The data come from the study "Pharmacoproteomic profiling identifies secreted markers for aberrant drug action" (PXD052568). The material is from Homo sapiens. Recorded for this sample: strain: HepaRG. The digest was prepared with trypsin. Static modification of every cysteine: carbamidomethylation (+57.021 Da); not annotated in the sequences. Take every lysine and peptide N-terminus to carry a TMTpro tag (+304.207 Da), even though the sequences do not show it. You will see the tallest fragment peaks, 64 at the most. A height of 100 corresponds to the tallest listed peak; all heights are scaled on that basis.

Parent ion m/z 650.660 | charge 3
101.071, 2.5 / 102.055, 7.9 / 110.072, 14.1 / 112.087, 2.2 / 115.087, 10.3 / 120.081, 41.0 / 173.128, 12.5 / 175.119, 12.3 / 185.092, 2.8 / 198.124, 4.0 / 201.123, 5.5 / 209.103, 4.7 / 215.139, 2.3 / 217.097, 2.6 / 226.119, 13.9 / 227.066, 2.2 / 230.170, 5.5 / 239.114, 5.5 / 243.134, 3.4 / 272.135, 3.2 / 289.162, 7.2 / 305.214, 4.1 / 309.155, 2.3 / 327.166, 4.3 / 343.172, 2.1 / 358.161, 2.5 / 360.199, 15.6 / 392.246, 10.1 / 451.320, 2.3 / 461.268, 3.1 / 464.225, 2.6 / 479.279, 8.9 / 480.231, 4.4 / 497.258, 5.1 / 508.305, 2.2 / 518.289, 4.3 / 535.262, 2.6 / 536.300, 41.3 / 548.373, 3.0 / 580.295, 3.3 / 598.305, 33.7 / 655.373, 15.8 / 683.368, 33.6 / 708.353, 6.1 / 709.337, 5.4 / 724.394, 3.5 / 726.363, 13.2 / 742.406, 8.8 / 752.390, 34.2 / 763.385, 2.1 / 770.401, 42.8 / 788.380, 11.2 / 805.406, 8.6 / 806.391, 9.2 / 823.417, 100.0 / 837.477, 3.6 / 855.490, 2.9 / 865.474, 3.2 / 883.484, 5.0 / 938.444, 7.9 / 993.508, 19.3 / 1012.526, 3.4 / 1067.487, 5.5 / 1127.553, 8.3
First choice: SSGFSLEDPQTHANR (confidence 0.99)
Formula: C76[13C]7H129N23[15N]2O29; Share of listed intensity explained: 90%; Cleavages seen: 14 of 14; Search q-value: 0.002; Protein: Heat shock protein HSP 90-alpha (HSP90AA1, P07900); Taxon: Homo sapiens; Precursor neutral mass: 1948.958 Da; Cleavage: one end was not made by the enzyme; Order taken from the database: none
Peaks accounted for:
101.071, 2.5 (immonium Q) / 102.055, 7.9 (immonium E) / 110.072, 14.1 (immonium H) / 112.087, 2.2 (immonium R-NH3) / 115.087, 10.3 (n/a) / 120.081, 41.0 (immonium F) / 173.128, 12.5 (int(SL-CO)) / 175.119, 12.3 (y1) / 185.092, 2.8 (n/a) / 198.124, 4.0 (int(PQ-CO)) / 201.123, 5.5 (int(SL)) / 209.103, 4.7 (int(HA)) / 215.139, 2.3 (int(LE-CO)) / 217.097, 2.6 (n/a) / 226.119, 13.9 (int(PQ)) / 227.066, 2.2 (n/a) / 230.170, 5.5 (n/a) / 239.114, 5.5 (int(TH)) / 243.134, 3.4 (int(LE)) / 272.135, 3.2 (y2-NH3) / 289.162, 7.2 (y2) / 305.214, 4.1 (cleaved tag) / 309.155, 2.3 (int(PQT-H2O)) / 327.166, 4.3 (int(PQT)) / 343.172, 2.1 (y3-NH3) / 358.161, 2.5 (int(LED)) / 360.199, 15.6 (y3) / 392.246, 10.1 (b1) / 451.320, 2.3 (n/a) / 461.268, 3.1 (b2-H2O) / 464.225, 2.6 (int(PQTH)) / 479.279, 8.9 (b2) / 480.231, 4.4 (y4-NH3) / 497.258, 5.1 (y4) / 508.305, 2.2 (a3) / 518.289, 4.3 (b3-H2O) / 535.262, 2.6 (int(PQTHA)) / 536.300, 41.3 (b3) / 548.373, 3.0 (n/a) / 580.295, 3.3 (y5-H2O) / 598.305, 33.7 (y5) / 655.373, 15.8 (a4) / 683.368, 33.6 (b4) / 708.353, 6.1 (y6-H2O) / 709.337, 5.4 (y6-NH3) / 724.394, 3.5 (n/a) / 726.363, 13.2 (y6) / 742.406, 8.8 (a5) / 752.390, 34.2 (b5-H2O) / 763.385, 2.1 (n/a) / 770.401, 42.8 (b5) / 788.380, 11.2 (n/a) / 805.406, 8.6 (y7-H2O) / 806.391, 9.2 (y7-NH3) / 823.417, 100.0 (y7) / 837.477, 3.6 (n/a) / 855.490, 2.9 (a6) / 865.474, 3.2 (b6-H2O) / 883.484, 5.0 (b6) / 938.444, 7.9 (y8) / 993.508, 19.3 (n/a) / 1012.526, 3.4 (b7) / 1067.487, 5.5 (y9) / 1127.553, 8.3 (b8)